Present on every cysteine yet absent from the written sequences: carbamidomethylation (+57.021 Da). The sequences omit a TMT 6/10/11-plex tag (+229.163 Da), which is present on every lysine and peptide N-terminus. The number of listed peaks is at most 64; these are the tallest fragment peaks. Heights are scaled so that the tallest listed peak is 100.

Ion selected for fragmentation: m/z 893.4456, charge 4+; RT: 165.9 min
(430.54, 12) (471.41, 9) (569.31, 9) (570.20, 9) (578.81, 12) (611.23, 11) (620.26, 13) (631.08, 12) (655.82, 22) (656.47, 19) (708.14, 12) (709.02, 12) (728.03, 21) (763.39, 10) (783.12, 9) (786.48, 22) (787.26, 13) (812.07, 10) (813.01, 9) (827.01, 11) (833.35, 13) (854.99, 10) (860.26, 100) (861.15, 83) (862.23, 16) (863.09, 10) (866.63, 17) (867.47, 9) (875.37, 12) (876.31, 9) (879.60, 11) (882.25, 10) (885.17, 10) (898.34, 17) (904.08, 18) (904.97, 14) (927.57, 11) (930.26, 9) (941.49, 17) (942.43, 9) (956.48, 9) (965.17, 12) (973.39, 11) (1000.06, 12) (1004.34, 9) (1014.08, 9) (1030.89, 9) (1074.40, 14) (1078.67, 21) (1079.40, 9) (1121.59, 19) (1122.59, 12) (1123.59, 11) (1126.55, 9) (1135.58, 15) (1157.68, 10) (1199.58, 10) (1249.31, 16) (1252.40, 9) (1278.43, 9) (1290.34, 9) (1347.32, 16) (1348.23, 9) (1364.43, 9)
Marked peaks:
860.26: y7
941.49: b7
942.43: b7 isotope
973.39: y8
1000.06: y17^2
1074.40: y9
1121.59: y20^2
1126.55: b20-H2O^2
1135.58: b20^2
1199.58: b21^2
1347.32: b24-H2O^2
Matches:
- INSSPNVN(+0.98)TTASGVEDLNIIQVTIPDDDNER (0.30)
- INSSPNVNTTASGVEDLN(+0.98)IIQVTIPDDDNER (0.25)
- INSSPN(+0.98)VNTTASGVEDLNIIQVTIPDDDNER (0.15)
- IN(+0.98)SSPNVNTTASGVEDLNIIQVTIPDDDNER (0.05)
- none of these (0.25)
The peaks do not settle the modification site.
Neutral mass: 3569.753 Da

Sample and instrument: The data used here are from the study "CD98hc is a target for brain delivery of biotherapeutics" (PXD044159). The sample comes from Homo sapiens. Protease: trypsin. The instrument in this experiment was Orbitrap Fusion; ions were fragmented by CID. Fragment m/z values are accurate only to about 0.5.